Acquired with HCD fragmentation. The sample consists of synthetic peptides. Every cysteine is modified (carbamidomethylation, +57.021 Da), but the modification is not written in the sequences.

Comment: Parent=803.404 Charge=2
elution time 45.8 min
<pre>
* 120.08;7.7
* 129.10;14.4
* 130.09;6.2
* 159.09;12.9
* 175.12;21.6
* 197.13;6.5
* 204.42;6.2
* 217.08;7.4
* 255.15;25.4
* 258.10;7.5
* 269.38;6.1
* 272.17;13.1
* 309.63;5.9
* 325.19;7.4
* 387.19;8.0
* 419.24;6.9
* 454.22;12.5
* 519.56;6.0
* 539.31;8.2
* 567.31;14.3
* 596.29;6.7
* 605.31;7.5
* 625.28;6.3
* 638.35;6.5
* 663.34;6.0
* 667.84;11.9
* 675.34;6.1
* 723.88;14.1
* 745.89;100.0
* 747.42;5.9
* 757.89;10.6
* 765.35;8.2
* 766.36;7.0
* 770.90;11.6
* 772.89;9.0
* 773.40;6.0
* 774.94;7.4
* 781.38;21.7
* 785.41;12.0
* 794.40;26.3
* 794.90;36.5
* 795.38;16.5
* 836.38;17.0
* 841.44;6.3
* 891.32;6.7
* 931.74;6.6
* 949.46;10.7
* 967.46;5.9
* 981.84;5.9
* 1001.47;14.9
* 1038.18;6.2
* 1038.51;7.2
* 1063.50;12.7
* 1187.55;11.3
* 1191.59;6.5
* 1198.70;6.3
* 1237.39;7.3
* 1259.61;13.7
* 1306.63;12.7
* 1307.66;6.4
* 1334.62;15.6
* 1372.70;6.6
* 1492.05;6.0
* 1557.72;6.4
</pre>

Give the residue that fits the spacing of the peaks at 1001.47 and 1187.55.
A gap of 186.08 fits tryptophan (W), residue mass 186.08.

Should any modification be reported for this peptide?
No.

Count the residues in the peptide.
Its length is 13 residues.

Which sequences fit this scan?
1. DTLGRNIACWFPR | very strong

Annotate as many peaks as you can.
- y12^2, 745.89
- parent-H2O^2+i, 794.90
- parent-H2O^2, 794.40
- y2-NH3, 255.15
- y1, 175.12
- y6, 836.38
- b11, 1334.62
- b9, 1001.47
- y10-NH3, 1259.61
- y2, 272.17
- immonium W, 159.09
- a11, 1306.63
- y8, 1063.50
- b10, 1187.55
- y7, 949.46
- y5, 765.35
- b4, 387.19
- immonium F, 120.08
- y4, 605.31
- b2, 217.08
- y3, 419.24
- y11-NH3, 1372.70
- b8, 841.44

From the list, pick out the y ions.
y1, y2, y3, y4, y5, y6, y7, y8 and y12.

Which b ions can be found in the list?
b2, b4, b8, b9, b10 and b11.

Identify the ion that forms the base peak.
The peak at m/z 745.89 is assigned to y12^2, which represents the last 12 residues (TLGRNIACWFPR), charge 2+.